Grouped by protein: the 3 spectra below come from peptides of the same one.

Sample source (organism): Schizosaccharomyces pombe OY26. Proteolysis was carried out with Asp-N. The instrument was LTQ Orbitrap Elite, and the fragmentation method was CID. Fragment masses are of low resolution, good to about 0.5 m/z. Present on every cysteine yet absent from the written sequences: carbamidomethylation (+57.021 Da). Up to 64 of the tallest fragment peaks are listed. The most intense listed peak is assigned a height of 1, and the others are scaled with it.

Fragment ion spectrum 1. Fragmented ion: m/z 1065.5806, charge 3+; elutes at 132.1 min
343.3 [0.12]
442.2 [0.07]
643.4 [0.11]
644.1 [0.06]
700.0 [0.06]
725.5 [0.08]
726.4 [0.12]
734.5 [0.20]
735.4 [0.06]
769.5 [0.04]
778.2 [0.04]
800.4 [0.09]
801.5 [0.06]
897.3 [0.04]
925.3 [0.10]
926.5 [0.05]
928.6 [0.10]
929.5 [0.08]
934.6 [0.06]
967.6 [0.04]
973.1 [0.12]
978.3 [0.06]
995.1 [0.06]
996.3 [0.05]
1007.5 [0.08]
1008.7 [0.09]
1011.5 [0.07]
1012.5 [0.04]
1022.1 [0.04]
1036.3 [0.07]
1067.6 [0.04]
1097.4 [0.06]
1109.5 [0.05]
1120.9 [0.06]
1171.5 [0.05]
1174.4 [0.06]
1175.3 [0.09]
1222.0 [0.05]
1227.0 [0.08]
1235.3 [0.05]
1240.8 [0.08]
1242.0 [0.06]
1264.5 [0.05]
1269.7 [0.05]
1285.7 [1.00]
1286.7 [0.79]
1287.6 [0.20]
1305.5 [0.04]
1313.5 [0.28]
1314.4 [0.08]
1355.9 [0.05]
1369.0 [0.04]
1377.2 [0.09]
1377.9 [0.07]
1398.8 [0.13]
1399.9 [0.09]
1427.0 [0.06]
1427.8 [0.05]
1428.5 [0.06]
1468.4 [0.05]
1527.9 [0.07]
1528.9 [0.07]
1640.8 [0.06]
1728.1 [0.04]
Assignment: (+42.01)-SAAAVKGVQASLDNLSLEIPFIQHRLDLF
Probability: 0.99
Fragment ions: 1285.7 (y10), 1286.7 (y10 M+1), 1313.5 (y23^2), 734.5 (b15^2), 1398.8 (y11), 973.1 (b27^3), 343.3 (b4), 726.4 (b8), 643.4 (y10^2), 928.6 (y7 or b26-H2O^3), 800.4 (y6), 1377.2 (y24^2), 1399.9 (y11 M+1), 725.5 (b15-H2O^2), 1240.8 (b13), 442.2 (b5), 1528.9 (y12 M+1), 1527.9 (y12), 978.3 (y16^2), 700.0 (y11^2), 995.1 (b20-H2O^2), 1640.8 (y13), 1242.0 (b13 M+1), 1427.0 (y25^2), 1235.3 (y21^2), 778.2 (b16^2)

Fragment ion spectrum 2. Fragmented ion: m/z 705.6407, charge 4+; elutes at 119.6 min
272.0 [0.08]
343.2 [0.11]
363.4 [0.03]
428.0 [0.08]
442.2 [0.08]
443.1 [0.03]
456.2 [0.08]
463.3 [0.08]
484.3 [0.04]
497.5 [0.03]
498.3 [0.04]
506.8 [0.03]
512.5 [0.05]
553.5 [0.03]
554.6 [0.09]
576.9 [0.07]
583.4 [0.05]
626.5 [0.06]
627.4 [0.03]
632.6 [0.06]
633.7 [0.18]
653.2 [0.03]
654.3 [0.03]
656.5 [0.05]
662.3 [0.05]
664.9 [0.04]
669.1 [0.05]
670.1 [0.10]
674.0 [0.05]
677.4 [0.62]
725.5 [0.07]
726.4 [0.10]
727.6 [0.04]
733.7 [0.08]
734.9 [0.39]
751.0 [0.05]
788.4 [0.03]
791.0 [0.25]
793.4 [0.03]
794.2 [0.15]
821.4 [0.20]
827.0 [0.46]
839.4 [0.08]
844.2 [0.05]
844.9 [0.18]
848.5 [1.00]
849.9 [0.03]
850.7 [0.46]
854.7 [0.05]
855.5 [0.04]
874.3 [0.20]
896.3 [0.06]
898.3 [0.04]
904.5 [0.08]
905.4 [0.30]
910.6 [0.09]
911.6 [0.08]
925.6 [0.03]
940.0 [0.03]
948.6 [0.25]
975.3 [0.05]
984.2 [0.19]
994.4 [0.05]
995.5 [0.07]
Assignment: (+42.01)-SAAAVKGVQASLDNLSLEIPFIQHRL
Probability: 0.99
Fragment ions: 677.4 (y11^2 or b14^2), 827.0 (y22^3), 734.9 (b15^2), 633.7 (y10^2), 844.9 (b24^3), 343.2 (b4), 726.4 (b8), 910.6 (y7), 733.7 (y12^2), 904.5 (y15^2), 272.0 (b3), 442.2 (b5), 925.6 (b10)

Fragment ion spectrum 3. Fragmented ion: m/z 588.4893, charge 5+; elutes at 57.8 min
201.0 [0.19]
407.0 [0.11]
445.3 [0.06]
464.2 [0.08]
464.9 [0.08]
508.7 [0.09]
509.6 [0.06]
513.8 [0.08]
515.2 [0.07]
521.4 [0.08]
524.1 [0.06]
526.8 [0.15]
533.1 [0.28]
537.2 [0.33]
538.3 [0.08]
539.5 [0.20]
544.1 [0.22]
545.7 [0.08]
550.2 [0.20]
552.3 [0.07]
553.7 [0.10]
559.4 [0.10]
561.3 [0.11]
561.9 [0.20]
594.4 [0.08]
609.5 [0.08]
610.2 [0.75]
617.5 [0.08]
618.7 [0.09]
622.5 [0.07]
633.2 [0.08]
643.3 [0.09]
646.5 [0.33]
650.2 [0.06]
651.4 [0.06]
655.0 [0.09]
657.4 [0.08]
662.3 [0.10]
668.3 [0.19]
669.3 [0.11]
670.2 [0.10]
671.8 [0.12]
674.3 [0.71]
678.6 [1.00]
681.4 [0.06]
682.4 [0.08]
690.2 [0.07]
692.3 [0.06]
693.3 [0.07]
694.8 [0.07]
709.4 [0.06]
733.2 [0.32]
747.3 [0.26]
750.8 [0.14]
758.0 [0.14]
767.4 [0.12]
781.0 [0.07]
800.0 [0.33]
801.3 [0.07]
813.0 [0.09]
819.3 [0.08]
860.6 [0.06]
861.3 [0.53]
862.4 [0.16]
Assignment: DIEKEKYALKPMNCPGHCVMFKSR
Probability: 0.99
Fragment ions: 678.6 (y17^3), 610.2 (b10^2 or y10^2), 537.2 (y4), 747.3 (y12^2), 201.0 (a2), 668.3 (y5), 758.0 (b19^3), 767.4 (y6), 669.3 (y5 M+1), 561.3 (y9^2), 545.7 (b9^2), 538.3 (y4 M+1), 464.2 (y7^2), 781.0 (b13^2), 650.2 (y5-H2O)

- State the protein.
  Threonine--tRNA ligase, cytoplasmic (ths1, P87144).

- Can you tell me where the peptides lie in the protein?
  SAAAVKGVQASLDNLSLEIPFIQHRL (2-27), SAAAVKGVQASLDNLSLEIPFIQHRLDLF (2-30), DIEKEKYALKPMNCPGHCVMFKSR (368-391).

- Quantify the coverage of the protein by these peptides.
  The covered part amounts to 53 of 703 residues (8%).